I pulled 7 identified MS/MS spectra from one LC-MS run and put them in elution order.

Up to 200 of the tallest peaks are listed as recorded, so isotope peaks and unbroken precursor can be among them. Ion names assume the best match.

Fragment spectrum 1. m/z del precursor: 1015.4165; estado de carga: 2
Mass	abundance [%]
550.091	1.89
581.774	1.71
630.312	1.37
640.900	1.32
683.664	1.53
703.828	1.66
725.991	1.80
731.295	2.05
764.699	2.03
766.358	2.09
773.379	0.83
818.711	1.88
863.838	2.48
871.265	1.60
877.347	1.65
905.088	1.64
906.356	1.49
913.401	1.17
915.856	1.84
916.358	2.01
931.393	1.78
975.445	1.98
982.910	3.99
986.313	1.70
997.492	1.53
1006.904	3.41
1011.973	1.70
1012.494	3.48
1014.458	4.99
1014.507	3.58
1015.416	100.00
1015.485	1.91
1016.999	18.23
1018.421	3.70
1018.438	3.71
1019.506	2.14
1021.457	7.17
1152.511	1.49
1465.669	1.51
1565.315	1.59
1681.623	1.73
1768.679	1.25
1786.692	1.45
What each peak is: parent^2 (1015.416) | parent-NH3^2 (1006.904) | b6 (731.295) | y10 (1152.511) | y15 (1786.692) | b15 (1768.679)
Possible sequences:
- KDNDEEM[Oxidation]YGNADEQLDK	90%

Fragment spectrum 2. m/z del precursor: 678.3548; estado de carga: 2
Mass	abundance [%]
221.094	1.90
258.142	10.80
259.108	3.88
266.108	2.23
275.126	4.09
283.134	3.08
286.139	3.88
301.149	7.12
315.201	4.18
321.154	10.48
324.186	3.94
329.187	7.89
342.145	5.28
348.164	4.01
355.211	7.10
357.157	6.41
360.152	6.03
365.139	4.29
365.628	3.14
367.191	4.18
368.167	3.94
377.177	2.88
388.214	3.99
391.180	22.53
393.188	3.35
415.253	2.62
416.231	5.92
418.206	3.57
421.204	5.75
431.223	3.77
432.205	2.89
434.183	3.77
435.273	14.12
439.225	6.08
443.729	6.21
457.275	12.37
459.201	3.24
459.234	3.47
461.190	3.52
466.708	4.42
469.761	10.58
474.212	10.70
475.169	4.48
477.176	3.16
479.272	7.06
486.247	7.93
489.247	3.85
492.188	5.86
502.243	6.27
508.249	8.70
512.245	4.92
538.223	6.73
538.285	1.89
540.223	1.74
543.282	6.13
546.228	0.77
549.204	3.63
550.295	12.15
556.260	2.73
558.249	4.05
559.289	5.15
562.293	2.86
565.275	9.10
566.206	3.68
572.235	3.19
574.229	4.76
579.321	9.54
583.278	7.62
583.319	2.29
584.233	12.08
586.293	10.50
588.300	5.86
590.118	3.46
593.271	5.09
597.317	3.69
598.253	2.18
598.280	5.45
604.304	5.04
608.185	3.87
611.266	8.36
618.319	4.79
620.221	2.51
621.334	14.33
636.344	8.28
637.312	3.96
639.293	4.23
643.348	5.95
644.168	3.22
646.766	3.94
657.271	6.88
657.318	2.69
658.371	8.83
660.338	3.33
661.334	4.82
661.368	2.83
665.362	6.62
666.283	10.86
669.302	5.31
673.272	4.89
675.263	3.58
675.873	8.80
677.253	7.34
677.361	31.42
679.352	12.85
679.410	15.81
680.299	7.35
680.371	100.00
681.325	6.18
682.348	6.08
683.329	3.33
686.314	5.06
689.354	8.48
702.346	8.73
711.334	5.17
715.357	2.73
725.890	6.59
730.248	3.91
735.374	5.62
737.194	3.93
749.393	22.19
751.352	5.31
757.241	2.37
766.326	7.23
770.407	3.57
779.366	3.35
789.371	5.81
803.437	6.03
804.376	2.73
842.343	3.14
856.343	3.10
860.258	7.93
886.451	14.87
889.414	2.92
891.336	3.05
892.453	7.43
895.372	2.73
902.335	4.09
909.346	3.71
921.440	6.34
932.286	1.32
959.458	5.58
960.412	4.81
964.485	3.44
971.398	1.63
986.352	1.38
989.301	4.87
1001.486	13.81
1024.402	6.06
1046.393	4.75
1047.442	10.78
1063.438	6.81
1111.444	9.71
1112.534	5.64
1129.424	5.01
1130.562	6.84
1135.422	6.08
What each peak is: y6 (749.393) | y7 (886.451) | y5 (621.334) | y3 (435.273) | y8 (1001.486) | y4 (550.295) | y9^2 (565.275) | b8 (921.440) | y7^2 (443.729) | b6 (735.374) | y5-NH3 (604.304) | y9-H2O^2 (556.260)
Possible sequences:
- LIQDHQADFLR	99%

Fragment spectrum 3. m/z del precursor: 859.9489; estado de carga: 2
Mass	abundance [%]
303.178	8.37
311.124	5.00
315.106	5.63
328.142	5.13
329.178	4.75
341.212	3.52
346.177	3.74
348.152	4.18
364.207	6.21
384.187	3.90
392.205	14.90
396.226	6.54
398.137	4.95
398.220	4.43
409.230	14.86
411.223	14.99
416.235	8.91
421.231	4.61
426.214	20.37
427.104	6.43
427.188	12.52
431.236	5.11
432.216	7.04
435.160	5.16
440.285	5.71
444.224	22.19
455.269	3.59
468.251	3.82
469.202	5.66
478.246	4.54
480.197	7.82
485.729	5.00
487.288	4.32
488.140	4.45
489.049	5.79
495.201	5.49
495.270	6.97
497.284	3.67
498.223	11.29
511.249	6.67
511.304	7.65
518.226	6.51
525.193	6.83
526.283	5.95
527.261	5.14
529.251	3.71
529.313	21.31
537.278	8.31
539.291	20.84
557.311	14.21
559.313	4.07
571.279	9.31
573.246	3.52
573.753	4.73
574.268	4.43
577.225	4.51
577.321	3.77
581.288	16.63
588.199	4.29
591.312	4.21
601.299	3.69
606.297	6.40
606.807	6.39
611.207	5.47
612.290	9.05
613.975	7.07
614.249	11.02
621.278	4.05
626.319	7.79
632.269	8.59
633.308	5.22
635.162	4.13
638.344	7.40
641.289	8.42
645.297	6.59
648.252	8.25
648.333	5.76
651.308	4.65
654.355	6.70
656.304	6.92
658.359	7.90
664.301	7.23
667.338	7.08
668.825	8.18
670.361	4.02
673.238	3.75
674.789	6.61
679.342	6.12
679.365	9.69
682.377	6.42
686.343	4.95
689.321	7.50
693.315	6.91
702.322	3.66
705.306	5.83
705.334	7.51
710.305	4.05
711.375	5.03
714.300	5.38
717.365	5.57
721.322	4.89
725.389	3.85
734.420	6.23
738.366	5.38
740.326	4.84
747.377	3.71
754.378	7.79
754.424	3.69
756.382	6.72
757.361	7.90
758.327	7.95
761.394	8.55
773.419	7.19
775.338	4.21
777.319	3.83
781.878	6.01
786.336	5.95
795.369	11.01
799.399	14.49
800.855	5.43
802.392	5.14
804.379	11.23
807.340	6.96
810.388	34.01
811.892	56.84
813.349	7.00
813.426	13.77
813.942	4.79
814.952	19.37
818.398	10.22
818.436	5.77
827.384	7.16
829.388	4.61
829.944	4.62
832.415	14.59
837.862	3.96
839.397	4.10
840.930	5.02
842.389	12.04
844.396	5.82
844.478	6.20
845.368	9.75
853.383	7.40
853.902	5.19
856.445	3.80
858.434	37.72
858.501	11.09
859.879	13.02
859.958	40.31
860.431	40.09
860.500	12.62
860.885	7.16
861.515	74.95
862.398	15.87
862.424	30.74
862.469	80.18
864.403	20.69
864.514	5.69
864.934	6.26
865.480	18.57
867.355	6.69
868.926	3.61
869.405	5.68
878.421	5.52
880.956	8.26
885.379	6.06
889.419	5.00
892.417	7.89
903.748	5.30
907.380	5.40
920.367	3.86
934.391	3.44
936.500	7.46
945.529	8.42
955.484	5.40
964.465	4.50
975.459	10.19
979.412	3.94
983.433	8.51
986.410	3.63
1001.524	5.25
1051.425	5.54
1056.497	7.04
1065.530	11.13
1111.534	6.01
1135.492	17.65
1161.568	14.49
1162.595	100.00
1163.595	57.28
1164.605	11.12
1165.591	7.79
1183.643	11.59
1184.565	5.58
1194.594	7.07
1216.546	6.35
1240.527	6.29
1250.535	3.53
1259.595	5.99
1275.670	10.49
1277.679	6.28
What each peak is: y10 (1162.595) | y10 13C (1163.595) | parent^2 (859.958) | b4 (444.224) | a5 (529.313) | b4-H2O (426.214) | y3-NH3 (392.205) | y3 (409.230) | b5 (557.311) | y10 13C2 (1164.605) | y11 (1275.670) | b11-NH3 (1165.591) | y8 (936.500) | y11^2 (638.344) | b6 (654.355)
Possible sequences:
- GLSWLPEQATVQPHR	90%

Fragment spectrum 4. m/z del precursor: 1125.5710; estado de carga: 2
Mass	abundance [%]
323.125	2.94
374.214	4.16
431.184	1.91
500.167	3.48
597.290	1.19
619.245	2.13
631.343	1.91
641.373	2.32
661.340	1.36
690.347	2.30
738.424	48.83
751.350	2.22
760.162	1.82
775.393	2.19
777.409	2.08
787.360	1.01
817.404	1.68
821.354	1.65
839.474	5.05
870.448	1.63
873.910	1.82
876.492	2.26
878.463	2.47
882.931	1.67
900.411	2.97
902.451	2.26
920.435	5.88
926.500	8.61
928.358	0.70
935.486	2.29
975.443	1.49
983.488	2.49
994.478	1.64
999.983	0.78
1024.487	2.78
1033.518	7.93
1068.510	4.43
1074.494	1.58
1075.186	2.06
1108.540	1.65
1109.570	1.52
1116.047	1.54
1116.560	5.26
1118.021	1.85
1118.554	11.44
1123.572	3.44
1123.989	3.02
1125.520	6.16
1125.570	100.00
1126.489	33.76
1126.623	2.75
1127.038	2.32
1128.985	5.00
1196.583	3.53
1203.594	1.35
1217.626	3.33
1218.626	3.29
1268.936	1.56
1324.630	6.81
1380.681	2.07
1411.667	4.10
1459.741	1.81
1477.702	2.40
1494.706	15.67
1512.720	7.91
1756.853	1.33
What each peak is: parent^2 (1125.570) | y7 (738.424) | b13-H2O (1494.706) | y9 (926.500) | b9 (1033.518) | b13 (1512.720) | b11 (1324.630) | b8 (920.435) | parent-H2O^2 (1116.560) | y8 (839.474) | y3 (374.214) | b12 (1411.667) | b10 (1196.583) | y11 (1217.626) | y11 13C (1218.626) | y6 (641.373) | b6 (690.347) | y13 (1459.741)
Possible sequences:
- VGYLEQTEIYQSTPPGLQAR	99%

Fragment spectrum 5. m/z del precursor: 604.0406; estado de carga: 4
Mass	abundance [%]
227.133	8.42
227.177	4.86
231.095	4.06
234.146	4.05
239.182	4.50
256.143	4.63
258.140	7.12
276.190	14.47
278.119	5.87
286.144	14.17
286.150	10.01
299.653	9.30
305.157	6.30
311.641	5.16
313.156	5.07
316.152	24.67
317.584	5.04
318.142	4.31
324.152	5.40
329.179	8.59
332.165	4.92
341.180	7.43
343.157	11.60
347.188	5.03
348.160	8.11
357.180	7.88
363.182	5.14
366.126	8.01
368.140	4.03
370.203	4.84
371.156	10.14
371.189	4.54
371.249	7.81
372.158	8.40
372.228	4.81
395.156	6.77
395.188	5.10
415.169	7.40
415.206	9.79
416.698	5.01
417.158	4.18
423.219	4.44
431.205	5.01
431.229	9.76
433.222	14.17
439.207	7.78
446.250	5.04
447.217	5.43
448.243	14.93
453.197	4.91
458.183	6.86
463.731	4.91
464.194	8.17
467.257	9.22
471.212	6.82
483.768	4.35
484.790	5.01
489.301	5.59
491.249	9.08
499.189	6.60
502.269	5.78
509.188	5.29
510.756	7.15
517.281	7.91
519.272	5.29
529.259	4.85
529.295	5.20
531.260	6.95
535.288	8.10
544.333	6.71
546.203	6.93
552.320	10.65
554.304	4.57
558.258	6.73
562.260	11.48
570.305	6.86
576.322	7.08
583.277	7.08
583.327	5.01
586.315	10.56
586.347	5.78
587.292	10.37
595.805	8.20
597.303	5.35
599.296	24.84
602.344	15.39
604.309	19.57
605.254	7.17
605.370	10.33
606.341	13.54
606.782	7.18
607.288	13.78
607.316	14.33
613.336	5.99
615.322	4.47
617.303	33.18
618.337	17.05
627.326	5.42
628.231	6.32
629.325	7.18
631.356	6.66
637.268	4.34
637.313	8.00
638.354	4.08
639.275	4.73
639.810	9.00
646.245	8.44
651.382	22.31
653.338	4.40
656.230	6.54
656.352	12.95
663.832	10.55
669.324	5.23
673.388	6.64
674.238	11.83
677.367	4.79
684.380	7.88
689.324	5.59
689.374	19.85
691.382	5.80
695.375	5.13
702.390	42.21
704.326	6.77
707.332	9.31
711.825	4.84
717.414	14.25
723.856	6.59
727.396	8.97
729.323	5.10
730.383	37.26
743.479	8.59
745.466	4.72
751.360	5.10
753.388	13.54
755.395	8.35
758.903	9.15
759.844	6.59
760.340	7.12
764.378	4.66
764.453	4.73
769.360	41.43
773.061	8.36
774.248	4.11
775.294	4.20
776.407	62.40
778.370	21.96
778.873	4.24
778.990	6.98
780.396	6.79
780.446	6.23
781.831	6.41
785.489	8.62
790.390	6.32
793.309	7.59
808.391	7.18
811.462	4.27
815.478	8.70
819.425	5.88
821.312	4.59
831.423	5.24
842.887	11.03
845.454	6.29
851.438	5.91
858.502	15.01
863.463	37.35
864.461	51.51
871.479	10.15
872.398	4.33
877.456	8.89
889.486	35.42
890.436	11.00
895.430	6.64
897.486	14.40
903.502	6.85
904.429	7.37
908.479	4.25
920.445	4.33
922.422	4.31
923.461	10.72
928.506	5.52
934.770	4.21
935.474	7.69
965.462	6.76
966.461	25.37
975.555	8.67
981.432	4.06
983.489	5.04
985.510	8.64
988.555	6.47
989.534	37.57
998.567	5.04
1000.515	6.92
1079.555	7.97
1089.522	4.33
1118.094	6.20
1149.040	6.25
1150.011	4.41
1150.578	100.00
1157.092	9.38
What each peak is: a6 (702.390) | y7 (863.463) | b6 (730.383) | b5 (617.303) | b5-H2O (599.296) | y5 (651.382) | b3 (433.222) | y4 (552.320) | b2 (286.150) | b3-H2O (415.206) | b11^2 (707.332) | y10^2 (639.810) | b7 (877.456) | y4-NH3 (535.288) | b6-NH3^2 (357.180) | y12-NH3^2 (760.340) | y8 (1000.515) | y11^2 (704.326) | y12-H2O^2 (759.844) | y7-H2O (845.454) | y8-NH3 (983.489) | y3-NH3 (372.228) | b15-H2O^2 (922.422)
Possible sequences:
- ERFPSLFEEDYHPDVYTIR	99%

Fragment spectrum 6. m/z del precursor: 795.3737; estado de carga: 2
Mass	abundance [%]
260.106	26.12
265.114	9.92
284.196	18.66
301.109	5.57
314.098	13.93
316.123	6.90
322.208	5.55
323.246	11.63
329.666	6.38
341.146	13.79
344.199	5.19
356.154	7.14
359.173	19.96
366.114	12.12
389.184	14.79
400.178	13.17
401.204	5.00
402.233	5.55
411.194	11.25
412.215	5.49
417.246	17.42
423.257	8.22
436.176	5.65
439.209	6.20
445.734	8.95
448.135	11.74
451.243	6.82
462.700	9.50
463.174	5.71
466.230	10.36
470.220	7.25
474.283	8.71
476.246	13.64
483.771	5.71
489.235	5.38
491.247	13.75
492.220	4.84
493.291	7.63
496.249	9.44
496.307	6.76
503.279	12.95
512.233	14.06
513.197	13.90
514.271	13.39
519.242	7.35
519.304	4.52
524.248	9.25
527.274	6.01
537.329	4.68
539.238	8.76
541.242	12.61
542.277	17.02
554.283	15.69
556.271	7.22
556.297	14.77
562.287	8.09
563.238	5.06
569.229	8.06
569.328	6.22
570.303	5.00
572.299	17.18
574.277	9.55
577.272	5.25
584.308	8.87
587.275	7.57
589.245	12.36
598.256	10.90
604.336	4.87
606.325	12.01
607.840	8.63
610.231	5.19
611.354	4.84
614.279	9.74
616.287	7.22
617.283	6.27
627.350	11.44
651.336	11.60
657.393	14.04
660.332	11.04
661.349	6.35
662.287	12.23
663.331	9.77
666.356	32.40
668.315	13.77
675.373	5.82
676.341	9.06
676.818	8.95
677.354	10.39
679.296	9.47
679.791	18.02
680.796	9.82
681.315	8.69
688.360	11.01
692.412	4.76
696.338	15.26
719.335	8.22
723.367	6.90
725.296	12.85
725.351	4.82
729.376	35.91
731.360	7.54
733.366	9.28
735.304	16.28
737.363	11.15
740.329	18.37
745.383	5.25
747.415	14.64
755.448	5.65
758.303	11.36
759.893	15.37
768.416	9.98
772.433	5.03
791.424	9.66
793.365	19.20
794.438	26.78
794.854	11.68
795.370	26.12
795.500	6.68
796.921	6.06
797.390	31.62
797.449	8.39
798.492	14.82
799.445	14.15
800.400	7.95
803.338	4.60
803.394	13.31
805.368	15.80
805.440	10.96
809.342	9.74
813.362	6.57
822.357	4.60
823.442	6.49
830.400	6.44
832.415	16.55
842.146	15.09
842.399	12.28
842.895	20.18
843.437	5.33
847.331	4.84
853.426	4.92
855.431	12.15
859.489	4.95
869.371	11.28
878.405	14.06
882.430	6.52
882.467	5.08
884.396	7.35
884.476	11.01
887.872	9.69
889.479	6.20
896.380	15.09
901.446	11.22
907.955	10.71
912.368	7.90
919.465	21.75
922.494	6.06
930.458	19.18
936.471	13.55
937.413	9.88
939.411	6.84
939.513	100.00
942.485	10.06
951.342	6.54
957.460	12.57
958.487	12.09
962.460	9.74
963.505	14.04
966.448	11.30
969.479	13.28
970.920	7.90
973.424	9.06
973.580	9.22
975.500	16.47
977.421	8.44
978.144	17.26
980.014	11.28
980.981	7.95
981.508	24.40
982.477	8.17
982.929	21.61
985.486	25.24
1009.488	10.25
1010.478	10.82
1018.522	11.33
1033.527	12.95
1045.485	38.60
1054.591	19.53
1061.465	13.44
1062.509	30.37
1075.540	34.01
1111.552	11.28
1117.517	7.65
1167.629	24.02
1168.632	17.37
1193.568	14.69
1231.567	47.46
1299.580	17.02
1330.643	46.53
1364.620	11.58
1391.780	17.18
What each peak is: y10 (1231.567) | y11 (1330.643) | y9 (1045.485) | y6 (666.356) | b2 (260.106) | parent^2 (795.370) | b3 (359.173) | y8 (930.458) | y4 (496.249) | y10^2 (616.287)
Possible sequences:
- MQVWDYTGLGYTR	90%

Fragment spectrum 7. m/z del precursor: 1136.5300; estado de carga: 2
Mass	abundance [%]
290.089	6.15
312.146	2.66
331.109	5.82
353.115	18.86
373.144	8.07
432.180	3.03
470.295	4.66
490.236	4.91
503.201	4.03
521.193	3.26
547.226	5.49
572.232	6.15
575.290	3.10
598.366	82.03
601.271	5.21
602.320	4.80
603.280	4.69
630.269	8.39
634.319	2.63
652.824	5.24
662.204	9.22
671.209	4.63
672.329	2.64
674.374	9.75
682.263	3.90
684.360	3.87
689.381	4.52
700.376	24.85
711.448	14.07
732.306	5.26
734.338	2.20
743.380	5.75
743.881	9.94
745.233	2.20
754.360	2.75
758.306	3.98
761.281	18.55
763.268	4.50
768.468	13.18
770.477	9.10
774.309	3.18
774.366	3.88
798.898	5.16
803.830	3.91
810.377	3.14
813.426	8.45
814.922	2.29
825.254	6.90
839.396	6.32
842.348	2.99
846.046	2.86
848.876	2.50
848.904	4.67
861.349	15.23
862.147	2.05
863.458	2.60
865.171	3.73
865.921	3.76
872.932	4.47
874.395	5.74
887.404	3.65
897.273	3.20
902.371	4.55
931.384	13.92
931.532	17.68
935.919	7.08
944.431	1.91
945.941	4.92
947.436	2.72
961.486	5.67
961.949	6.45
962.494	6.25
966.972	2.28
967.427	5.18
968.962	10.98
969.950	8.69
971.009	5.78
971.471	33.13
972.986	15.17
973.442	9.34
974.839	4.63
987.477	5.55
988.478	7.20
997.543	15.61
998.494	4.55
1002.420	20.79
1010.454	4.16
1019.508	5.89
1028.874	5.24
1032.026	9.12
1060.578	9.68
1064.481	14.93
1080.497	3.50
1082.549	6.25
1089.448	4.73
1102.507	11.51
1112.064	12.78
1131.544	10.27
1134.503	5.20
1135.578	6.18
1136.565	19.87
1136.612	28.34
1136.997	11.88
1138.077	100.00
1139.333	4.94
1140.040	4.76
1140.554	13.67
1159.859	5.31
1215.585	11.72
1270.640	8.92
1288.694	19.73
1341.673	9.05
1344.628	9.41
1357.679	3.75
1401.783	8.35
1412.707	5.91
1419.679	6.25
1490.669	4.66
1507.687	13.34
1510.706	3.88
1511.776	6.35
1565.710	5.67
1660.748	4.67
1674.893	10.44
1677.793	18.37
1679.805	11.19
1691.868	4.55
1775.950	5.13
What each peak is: y5 (700.376) | b10 (1002.420) | b7 (761.281) | y8 (997.543) | b9 (931.384) | b6 (662.204) | y12 (1341.673) | y11 (1270.640) | y14 (1511.776) | y13 (1412.707) | y3 (490.236) | b11 (1089.448)
Possible sequences:
- [Acetyl]-M[Oxidation]NGGDEVVAASADPSLPLEWR	90%

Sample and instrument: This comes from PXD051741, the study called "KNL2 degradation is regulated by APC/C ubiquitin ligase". The sample was taken from Arabidopsis thaliana. Conditions of this sample: extract: IgG bead affinity purification, in-gel tryptic digest. Peptides were generated by digestion with trypsin. Analysis was carried out on maXis.